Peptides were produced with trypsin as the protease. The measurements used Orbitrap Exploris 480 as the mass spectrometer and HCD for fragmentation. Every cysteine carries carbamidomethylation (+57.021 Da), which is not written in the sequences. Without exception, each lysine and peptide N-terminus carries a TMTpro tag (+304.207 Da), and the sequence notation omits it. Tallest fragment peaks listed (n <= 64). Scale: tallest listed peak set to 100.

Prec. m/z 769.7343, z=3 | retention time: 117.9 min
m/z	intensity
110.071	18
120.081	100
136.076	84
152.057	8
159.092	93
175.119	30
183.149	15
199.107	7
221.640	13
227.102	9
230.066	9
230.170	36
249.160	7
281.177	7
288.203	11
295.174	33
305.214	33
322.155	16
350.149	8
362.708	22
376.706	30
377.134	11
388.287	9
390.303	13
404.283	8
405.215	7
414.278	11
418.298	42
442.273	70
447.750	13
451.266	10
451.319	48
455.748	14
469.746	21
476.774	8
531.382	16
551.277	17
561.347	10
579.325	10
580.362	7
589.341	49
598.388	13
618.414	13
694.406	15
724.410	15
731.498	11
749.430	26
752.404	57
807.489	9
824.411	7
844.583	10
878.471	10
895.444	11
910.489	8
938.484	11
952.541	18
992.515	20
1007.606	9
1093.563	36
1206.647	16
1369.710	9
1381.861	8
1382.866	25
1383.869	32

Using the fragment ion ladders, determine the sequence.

The precursor at m/z 769.7343, charge 3+, has a neutral mass of 2306.181 Da.

We read the y series from the C-terminus, starting from water plus a proton (19.018):
y1 175.119: +156.101 = R
y2 288.203: +113.084 = L/I
y3 451.266: +163.063 = Y
y4 579.325: +128.059 = Q
y6 749.430: +170.105 = a gap, perhaps A + V, or G + L/I
y7 878.471: +129.041 = E
y8 992.515: +114.044 = N
y9 1093.563: +101.048 = T
y10 1206.647: +113.084 = L/I
y11 1369.710: +163.063 = Y
From: last y ion; to: whole peptide (MH+); difference: 937.48 = residues not identified by this step

Series: b; read from: N-terminus; start: a proton (1.007):
b1 442.273: +441.266 = H with the terminal +304.21
b2 589.341: +147.068 = F
b3 752.404: +163.063 = Y
b4 938.484: +186.080 = W

Reading, N- to C-terminus: HFYWYLTNE<170.105>QYLR (unresolved stretches are given as masses). Leu and Ile weigh the same, so both are written L.

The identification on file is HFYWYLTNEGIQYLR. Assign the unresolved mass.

Gap 170.105 -> GI (170.106)
Calculated mass 2306.181 Da; observed 2306.181 Da.

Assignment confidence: 99%
Assignments: Imm-H 110.071, Imm-F 120.081, Imm-Y 136.076, Imm-W 159.092, y1 175.119, b1++ 221.640, y2 288.203, b2++ 295.174, intact tag 305.214, int YW-CO 322.155, int YW 350.149, b3++ 376.706, int IQY 405.215, a1 414.278, b1 442.273, y3 451.266, b4++ 469.746, b5++ 551.277, a2 561.347, y4 579.325, b2 589.341, a3 724.410, y6 749.430, b3 752.404, y7 878.471, a4 910.489, b4 938.484, y8 992.515, y9 1093.563, y10 1206.647, y11 1369.710